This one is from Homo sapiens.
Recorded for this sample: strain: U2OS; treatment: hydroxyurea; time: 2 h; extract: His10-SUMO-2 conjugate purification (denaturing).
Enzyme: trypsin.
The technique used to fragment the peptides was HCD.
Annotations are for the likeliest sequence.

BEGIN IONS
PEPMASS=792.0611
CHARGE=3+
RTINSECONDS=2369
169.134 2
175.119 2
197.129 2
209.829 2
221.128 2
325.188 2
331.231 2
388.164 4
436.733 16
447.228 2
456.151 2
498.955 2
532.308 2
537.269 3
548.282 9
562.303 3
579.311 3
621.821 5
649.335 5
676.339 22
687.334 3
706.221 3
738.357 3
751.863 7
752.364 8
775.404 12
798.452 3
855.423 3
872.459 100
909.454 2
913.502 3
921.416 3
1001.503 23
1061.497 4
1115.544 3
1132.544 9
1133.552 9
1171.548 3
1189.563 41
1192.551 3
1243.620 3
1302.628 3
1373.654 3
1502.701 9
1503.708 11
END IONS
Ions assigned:
mz,ion
175.119,y1
447.228,y4
548.282,y5
676.339,y6
775.404,y7
872.459,y8
436.733,y8++
1001.503,y9
1132.544,y10
1189.563,y11
1302.628,y12
798.452,b7
621.821,b11++
1373.654,b12
687.334,b12++
1502.701,b13
751.863,b13++
855.423,y8-NH3
1171.548,y11-H2O
169.134,internal-PV-CO
197.129,internal-PV
325.188,internal-PVQ
388.164,internal-LNC[Carbamidomethyl]
752.364,b13++ M+1
1133.552,y10 M+1
1503.708,b13 M+1
First choice: KNNKAELNC[Carbamidomethyl]LGMEPVQTANSR
P(correct): 99%
Mods: carbamidomethylation on C9; Matched intensity: 85%; Taxon: Homo sapiens; Neutral mass: 2373.161 Da; Order not shown by the fragments: K1-L7, N8-C9, A18-S20